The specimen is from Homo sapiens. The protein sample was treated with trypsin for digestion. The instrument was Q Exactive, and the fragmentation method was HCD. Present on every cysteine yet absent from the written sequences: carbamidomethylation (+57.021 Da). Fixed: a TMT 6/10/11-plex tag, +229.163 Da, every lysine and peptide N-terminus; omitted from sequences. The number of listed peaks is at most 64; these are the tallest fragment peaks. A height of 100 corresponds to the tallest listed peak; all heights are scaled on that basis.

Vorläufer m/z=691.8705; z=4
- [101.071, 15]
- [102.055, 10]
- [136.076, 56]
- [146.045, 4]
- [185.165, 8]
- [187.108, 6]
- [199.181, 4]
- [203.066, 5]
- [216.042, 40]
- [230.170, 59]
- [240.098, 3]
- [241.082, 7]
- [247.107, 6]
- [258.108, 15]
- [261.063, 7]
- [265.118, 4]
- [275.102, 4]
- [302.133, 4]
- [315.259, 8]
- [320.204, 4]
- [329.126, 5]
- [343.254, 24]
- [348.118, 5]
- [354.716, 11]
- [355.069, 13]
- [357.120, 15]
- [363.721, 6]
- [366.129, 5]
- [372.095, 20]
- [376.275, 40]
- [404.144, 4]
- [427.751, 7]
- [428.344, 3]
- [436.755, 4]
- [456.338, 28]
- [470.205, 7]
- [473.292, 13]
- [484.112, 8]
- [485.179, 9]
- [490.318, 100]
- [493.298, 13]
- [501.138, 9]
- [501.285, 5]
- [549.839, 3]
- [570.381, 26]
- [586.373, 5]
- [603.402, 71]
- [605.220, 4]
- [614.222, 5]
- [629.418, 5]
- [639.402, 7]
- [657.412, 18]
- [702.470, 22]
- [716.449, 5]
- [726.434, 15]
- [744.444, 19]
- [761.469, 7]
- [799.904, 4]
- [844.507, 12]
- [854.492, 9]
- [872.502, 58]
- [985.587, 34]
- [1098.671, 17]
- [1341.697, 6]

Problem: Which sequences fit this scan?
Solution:
#1 LINSSQLLY[+79.9663]QEYSDVVLNK, probability 0.90

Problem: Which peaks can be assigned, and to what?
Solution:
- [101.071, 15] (immonium Q)
- [102.055, 10] (immonium E)
- [136.076, 56] (immonium Y)
- [146.045, 4] (?)
- [185.165, 8] (?)
- [187.108, 6] (?)
- [199.181, 4] (?)
- [203.066, 5] (int. SD)
- [216.042, 40] (immonium Y(ph))
- [230.170, 59] (whole tag)
- [240.098, 3] (int. QE-H2O)
- [241.082, 7] (?)
- [247.107, 6] (?)
- [258.108, 15] (int. QE)
- [261.063, 7] (?)
- [265.118, 4] (?)
- [275.102, 4] (?)
- [302.133, 4] (int. SDV)
- [315.259, 8] (a1)
- [320.204, 4] (?)
- [329.126, 5] (int. LY[+79.9663]-CO)
- [343.254, 24] (b1)
- [348.118, 5] (int. YSD-H2O)
- [354.716, 11] (?)
- [355.069, 13] (?)
- [357.120, 15] (int. LY[+79.9663])
- [363.721, 6] (?)
- [366.129, 5] (int. YSD)
- [372.095, 20] (int. Y[+79.9663]Q)
- [376.275, 40] (y1)
- [404.144, 4] (?)
- [427.751, 7] (?)
- [428.344, 3] (a2)
- [436.755, 4] (?)
- [456.338, 28] (b2)
- [470.205, 7] (int. LLY[+79.9663])
- [473.292, 13] (y2-NH3)
- [484.112, 8] (?)
- [485.179, 9] (int. LY[+79.9663]Q)
- [490.318, 100] (y2)
- [493.298, 13] (y7-H2O^2)
- [501.138, 9] (int. Y[+79.9663]QE)
- [501.285, 5] (?)
- [549.839, 3] (?)
- [570.381, 26] (b3)
- [586.373, 5] (y3-NH3)
- [603.402, 71] (y3)
- [605.220, 4] (?)
- [614.222, 5] (int. LY[+79.9663]QE)
- [629.418, 5] (a4)
- [639.402, 7] (b4-H2O)
- [657.412, 18] (b4)
- [702.470, 22] (y4)
- [716.449, 5] (a5)
- [726.434, 15] (b5-H2O)
- [744.444, 19] (b5)
- [761.469, 7] (?)
- [799.904, 4] (?)
- [844.507, 12] (a6)
- [854.492, 9] (b6-H2O)
- [872.502, 58] (b6)
- [985.587, 34] (b7)
- [1098.671, 17] (b8)
- [1341.697, 6] (b9)

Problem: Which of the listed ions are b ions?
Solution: b1, b2, b3, b4, b5, b6, b7, b8 and b9.

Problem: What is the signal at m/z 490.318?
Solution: m/z 490.318 = y2; the last 2 residues (NK), charge 1+.

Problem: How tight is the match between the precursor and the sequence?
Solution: The calculated m/z equals 691.8698; accordingly, the error equals +1.0 ppm.